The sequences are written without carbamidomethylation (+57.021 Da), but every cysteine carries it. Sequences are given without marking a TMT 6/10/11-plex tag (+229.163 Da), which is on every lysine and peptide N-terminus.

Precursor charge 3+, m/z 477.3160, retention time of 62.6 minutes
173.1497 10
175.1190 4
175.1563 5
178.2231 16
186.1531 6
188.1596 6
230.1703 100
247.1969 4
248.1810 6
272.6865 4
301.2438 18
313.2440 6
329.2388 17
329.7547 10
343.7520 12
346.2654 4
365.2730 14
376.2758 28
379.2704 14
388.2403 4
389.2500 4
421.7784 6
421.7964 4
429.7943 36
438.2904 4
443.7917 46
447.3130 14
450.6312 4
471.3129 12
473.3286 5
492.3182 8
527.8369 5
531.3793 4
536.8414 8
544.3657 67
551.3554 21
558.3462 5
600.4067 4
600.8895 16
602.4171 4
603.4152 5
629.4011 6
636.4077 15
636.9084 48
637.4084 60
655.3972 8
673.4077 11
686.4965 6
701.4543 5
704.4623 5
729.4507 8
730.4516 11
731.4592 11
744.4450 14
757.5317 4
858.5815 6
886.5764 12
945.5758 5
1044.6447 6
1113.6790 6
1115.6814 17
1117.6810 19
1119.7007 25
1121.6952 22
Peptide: VKAEPAK
ID confidence: near certain
Mods: only the fixed ones
Theoretical neutral mass: 1428.9273 Da
Error: -0.8 ppm
Matched intensity: 48%
Bonds covered: 6 of 6
Protein: Phosphoglycerate kinase 1 (Pgk1, P09411)
Position in protein: 140-146
Species: Mus musculus
Measured neutral mass: 1428.926 Da
Residues whose order the peaks leave open: none
Ions assigned:
230.1703	cleaved tag
272.6865	y(3)^2+
301.2438	a(1)
329.2388	b(1)
343.7520	b(2)^2+
376.2758	y(1)
379.2704	b(3)^2+
443.7917	b(4)^2+
447.3130	y(2)
471.3129	p-H2O^3+
492.3182	b(5)^2+
527.8369	b(6)^2+
544.3657	y(3)
551.3554	y(6)^2+
558.3462	int(KAE)
655.3972	y(4)-H2O
673.4077	y(4)
686.4965	b(2)
744.4450	y(5)
757.5317	b(3)
858.5815	a(4)
886.5764	b(4)

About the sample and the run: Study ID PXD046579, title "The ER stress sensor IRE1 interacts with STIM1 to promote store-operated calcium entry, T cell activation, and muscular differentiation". The sample comes from Mus musculus. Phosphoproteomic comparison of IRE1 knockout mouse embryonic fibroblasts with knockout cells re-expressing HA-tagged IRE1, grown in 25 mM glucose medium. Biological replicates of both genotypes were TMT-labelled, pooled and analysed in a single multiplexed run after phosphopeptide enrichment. Conditions of this sample: strain: mouse embryonic fibroblasts; material: cells; medium: 25 mM glucose medium; extract: Fe-NTA phosphopeptide enrichment; mixed genotypes: IRE1 knockout and IRE1 knockout with IRE1-HA re-expression. Protein digestion was performed with trypsin. Acquisition details: instrument Orbitrap Fusion Lumos, fragmentation HCD.